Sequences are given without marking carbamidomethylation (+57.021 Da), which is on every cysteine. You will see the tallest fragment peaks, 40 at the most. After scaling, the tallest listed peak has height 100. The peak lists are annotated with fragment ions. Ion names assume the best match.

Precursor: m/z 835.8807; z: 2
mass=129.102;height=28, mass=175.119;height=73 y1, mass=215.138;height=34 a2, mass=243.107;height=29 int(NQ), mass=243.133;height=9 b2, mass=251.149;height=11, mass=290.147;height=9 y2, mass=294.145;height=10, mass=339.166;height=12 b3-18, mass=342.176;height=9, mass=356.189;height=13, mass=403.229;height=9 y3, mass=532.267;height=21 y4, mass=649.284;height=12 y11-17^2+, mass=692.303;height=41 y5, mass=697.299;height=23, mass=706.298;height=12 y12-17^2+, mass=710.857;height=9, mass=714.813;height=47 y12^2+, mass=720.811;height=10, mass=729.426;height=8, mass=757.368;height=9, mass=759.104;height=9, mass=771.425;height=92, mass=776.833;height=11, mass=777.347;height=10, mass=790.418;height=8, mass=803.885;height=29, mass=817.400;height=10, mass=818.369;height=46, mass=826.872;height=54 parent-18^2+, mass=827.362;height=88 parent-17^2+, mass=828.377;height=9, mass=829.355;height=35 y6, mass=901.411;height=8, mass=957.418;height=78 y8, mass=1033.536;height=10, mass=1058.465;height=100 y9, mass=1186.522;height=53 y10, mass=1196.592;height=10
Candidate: EINQQTGAHCELDR, firm, 99%
Chemical formula: C66H107N23O26S | Matched intensity: 65% | Bond coverage: 10 of 13

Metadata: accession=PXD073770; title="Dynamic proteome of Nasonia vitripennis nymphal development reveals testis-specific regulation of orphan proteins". Material from Nasonia vitripennis was analysed. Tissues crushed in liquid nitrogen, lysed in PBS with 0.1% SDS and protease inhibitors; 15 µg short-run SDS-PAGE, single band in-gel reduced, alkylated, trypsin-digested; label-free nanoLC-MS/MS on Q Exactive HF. Digestion protease: trypsin. Recorded on Q Exactive HF.